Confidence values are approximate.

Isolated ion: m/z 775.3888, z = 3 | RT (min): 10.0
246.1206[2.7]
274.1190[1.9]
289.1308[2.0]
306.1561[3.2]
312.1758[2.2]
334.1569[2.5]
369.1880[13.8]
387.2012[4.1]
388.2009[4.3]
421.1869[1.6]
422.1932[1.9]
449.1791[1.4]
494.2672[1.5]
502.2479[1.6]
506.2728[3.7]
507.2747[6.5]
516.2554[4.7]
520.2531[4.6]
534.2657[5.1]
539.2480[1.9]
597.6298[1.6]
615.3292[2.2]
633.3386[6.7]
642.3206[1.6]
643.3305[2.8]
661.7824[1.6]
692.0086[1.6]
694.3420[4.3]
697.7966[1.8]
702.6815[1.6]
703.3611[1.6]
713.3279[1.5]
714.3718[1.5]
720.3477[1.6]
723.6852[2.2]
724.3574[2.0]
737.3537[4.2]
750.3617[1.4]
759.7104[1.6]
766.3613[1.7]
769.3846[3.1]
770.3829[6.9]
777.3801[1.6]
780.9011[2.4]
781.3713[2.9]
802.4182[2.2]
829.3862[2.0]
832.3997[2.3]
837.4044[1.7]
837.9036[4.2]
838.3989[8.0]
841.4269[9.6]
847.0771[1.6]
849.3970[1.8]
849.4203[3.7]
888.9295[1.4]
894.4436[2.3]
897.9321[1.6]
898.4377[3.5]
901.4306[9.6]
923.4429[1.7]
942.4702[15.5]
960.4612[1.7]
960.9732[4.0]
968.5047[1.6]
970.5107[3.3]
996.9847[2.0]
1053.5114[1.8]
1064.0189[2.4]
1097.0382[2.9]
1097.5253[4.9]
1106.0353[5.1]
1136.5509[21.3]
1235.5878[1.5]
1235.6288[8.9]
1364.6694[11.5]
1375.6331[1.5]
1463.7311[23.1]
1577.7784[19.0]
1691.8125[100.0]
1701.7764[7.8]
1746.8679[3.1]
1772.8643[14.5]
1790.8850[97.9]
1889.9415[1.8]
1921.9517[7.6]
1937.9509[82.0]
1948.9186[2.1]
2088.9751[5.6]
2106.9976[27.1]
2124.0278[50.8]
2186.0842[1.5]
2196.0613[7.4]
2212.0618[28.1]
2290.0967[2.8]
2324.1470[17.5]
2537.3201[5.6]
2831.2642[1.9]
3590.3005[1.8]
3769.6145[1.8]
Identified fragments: {"1691.8125": "y14", "1790.8850": "y15", "1937.9509": "y16", "2124.0278": "y17", "2106.9976": "y17-17", "1463.7311": "y12", "1136.5509": "y9", "1577.7784": "y13", "2324.1470": "precursor", "942.4702": "y8", "1772.8643": "y15-18", "369.1880": "b3-18", "1364.6694": "y11", "841.4269": "y7", "1235.6288": "y10", "838.3989": "y14-17^2 iso1", "770.3829": "y6", "633.3386": "b5", "534.2657": "b4", "1106.0353": "y18^2", "1097.5253": "y18-17^2", "516.2554": "b4-18", "520.2531": "int. SWFV", "837.9036": "y14-17^2", "387.2012": "b3", "960.9732": "y16-17^2", "506.2728": "a4", "769.3846": "precursor-18^3", "1097.0382": "y18-18^2", "246.1206": "int. SW-28", "615.3292": "b5-18", "312.1758": "y2", "274.1190": "int. SW", "1053.5114": "y17-18^2", "837.4044": "y14-18^2", "960.4612": "y16-18^2", "421.1869": "int. SWF", "642.3206": "y5"}
Shortlist:
1. ISWFVNNVEVH[Carbamidomethyl]TAQTQTHR, 0.75

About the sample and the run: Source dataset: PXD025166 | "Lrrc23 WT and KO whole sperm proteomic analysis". Origin (species): Mus musculus. Recorded for this sample: material: sperm; genotype: Lrrc23 knockout; extract: urea lysate, trypsin digest. Enzyme used for proteolysis: trypsin. What were the spectra measured on? timsTOF Pro.